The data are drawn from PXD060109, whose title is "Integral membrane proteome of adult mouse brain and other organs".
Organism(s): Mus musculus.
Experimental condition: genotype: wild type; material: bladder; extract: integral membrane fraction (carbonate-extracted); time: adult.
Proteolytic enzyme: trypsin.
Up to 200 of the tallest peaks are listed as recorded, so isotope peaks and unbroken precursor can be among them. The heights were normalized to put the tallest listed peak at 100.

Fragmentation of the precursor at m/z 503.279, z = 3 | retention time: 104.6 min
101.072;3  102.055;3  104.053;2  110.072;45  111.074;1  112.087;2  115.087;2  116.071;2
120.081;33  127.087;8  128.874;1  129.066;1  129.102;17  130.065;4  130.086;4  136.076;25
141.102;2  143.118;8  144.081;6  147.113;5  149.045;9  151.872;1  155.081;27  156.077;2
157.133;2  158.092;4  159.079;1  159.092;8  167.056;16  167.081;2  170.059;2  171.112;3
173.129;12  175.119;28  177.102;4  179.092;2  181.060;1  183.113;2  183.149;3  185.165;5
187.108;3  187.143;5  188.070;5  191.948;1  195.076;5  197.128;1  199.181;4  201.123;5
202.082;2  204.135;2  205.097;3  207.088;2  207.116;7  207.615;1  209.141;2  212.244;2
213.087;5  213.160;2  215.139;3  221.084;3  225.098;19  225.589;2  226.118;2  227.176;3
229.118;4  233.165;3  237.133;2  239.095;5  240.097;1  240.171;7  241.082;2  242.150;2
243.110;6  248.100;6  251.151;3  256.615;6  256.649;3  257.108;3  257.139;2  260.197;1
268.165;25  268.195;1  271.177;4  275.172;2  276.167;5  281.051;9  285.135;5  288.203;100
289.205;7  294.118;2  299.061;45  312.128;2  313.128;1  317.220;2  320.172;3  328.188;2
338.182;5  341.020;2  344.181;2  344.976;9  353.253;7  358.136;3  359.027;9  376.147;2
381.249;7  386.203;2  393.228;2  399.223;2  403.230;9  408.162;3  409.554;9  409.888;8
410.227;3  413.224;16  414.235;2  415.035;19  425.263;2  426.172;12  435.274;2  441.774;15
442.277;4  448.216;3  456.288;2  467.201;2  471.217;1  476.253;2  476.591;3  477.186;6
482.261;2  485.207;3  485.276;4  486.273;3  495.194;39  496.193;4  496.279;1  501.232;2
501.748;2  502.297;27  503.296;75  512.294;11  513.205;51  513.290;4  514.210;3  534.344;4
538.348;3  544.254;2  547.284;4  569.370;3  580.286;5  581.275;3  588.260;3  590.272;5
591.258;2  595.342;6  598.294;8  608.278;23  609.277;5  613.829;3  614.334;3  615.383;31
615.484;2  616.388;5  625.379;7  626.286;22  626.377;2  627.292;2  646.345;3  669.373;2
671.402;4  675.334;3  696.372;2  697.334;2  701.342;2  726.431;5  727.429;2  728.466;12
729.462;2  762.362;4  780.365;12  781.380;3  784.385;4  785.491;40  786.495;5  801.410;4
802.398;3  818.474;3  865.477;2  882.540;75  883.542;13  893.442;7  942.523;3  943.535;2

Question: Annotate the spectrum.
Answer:
175.119  y1 +R
288.203  y2 +L
403.230  y3 +D
615.383  y5 +IV
728.466  y6 +L
785.491  y7 +G
882.540  y8 +P
441.774  y8²⁺
225.098  b2 +HS
312.128  b3 +S
426.172  b4 +N
513.205  b5 +S
257.108  b5²⁺
626.286  b6 +L
780.365  b8 +PG
893.442  b9 +L
158.092  y1-NH3
271.177  y2-NH3
386.203  y3-NH3
485.276  y4-NH3
207.088  b2-H2O
294.118  b3-H2O
408.162  b4-H2O
495.194  b5-H2O
248.100  b5-H2O²⁺
608.278  b6-H2O
485.207  a5
598.294  a6
127.087  int(PG-CO)
143.118  int(GL-CO)
155.081  int(PG)
171.112  int(GL)
173.129  int(SL-CO)
183.113  int(SL-H2O)
185.165  int(IV-CO)
199.181  int(LI-CO)
201.123  int(SL)
202.082  int(SN)
213.160  int(IV)
227.176  int(LI)
229.118  int(DL)
268.165  int(LPG)
328.188  int(IVD)
376.147  int(SSNS)
381.249  int(LPGL)
595.342  int(PGLIVD)
110.072  H immonium
112.087  R-NH3 immonium
111.074  H immonium 13C
289.205  y2 13C
442.277  y8²⁺ 13C
496.193  b5-H2O 13C
514.210  b5 13C
609.277  b6-H2O 13C
616.388  y5 13C
627.292  b6 13C
786.495  y7 13C
883.542  y8 13C

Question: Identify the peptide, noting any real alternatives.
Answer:
  HSSNSLPGLIVDLR 0.99

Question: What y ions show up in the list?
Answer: y1, y2, y3, y5, y6, y7 and y8.

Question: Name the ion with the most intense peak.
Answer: That's y2 at m/z 288.203, in other words the last 2 residues (LR), charge 1+.

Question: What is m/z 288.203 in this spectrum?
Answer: The ion y2 accounts for m/z 288.203: the last 2 residues (LR), charge 1+.

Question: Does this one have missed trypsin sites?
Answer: Count: 0.